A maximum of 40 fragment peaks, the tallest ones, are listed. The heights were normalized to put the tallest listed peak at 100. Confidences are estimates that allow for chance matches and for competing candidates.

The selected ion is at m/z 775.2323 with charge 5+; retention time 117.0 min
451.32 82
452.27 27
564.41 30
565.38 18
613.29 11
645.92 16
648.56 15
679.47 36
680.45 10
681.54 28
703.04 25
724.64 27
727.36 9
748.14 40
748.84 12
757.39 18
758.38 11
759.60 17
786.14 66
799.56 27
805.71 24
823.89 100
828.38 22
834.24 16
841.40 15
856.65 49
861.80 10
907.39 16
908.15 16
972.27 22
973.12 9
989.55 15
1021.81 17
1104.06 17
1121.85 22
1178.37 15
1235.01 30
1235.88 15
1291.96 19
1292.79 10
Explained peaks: 451.32 y1 +K[TMTpro], 564.41 y2 +L, 679.47 y3 +D, 645.92 y9^2+, 703.04 y10^2+ +N, 759.60 y11^2+ +I, 1104.06 y17^2+, 805.71 b12^2+, 834.24 b13^2+ +G, 972.27 b15^2+ +FE, 1021.81 b16^2+ +V, 1121.85 b18^2+ +EA, 1178.37 b19^2+ +I, 1235.01 b20^2+ +I, 1291.96 b21^2+ +N, 907.39 y5 or b14^2+, 452.27 y1 iso1, 680.45 y3 iso1
Best match: [TMTpro]-LNLIHSEISNLAGFEVEAIINPTNADIDLK[TMTpro]
Confidence: almost certain, 99%
Competing matches: n/a
Mass error: +0.6 ppm
Bond coverage: 11 of 29
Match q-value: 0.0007
From protein: Isoform 2 of Core histone macro-H2A.1 (MACROH2A1, O75367-1)
Residues: 197-226
Organism: Homo sapiens
Neutral mass: 3871.125 Da
Stretches of unproven order: L1-A12, F14-E15, E17-A18, P22-I27

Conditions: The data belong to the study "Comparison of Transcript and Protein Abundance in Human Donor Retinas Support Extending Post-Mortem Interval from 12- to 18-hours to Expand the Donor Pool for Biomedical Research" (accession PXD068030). The sample was taken from Homo sapiens. Conditions of this sample: material: retina (macular punch inferior to fovea); mixed in multiplex: post-mortem interval 12 h and 18 h, 7 donors; fraction: high pH fraction 32% acetonitrile. Proteolysis was carried out with trypsin. Fragmentation was carried out by CID, with Orbitrap Eclipse as the instrument. MS2 resolution: low (0.5 m/z tolerance).